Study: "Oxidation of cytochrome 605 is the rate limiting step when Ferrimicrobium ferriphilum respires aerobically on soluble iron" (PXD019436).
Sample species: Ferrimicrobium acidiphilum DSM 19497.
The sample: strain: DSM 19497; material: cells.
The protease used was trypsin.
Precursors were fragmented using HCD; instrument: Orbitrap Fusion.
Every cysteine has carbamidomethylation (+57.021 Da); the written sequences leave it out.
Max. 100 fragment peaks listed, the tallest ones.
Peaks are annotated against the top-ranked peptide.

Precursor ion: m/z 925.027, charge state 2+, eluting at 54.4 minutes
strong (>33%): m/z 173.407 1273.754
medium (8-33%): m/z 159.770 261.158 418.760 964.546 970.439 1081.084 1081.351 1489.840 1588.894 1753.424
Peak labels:
m/z 964.546: y8
m/z 1273.754: y11 +PIV
m/z 1489.840: y13 +SE
m/z 1588.894: y14 +V
m/z 261.158: b2 +IF
Match: IFVSEPIVEYLVALTR
How sure: high, 90%
Mods: none; Molecular formula: C88H141N19O24; Monoisotopic mass: 1848.0397 Da; Matched intensity: 59%; Bond coverage: 4 of 15; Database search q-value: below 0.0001; Protein match: ATPase family associated with various cellular activities (AAA) (FEAC_03280, A0A0D8FXS8); Protein's organism: Ferrimicrobium acidiphilum; Precursor neutral mass: 1848.039 Da